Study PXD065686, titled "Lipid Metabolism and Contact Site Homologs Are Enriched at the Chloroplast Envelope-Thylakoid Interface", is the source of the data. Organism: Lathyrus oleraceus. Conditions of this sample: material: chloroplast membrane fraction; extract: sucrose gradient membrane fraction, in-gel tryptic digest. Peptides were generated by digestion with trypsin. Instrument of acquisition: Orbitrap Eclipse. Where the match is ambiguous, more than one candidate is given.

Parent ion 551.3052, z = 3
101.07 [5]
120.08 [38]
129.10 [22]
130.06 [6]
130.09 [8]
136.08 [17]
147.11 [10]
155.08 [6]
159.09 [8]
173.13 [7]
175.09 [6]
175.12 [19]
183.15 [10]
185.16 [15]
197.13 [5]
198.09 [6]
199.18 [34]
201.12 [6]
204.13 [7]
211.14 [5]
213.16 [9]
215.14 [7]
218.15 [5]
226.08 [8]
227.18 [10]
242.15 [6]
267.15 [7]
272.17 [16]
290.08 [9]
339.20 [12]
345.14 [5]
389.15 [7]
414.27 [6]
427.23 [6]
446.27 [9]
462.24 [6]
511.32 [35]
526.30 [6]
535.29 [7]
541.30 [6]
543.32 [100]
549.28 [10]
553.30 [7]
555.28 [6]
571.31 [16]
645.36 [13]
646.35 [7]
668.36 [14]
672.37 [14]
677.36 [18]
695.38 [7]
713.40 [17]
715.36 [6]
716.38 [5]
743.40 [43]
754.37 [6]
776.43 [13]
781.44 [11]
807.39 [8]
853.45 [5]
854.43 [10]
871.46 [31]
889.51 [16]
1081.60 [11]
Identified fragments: 175.12: y1; 446.27: y4; 543.32: y5; 272.17: y5++; 672.37: y6; 743.40: y7; 871.46: y8; 1081.60: y10; 541.30: y10++; 227.18: b2; 571.31: b6; 668.36: b7; 781.44: b8; 526.30: y5-NH3; 853.45: y8-H2O; 854.43: y8-NH3; 427.23: y8-H2O++; 553.30: b6-H2O; 199.18: a2; 155.08: int. PG; 183.15: int. PL-CO; 197.13: int. TI-H2O; 211.14: int. PL; 215.14: int. TI; 242.15: int. LQ; 339.20: int. PLQ; 345.14: int. GATD; 101.07: immonium Q
Ranked matches:
- LIGATDPLQAEPGTIR (prob. 99%)
Mods: none
Elemental formula: C72H122N20O24
Intensity explained: 52%
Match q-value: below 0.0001
Observed mass: 1650.894 Da
Order not shown by the fragments: G3-D6, G13-I15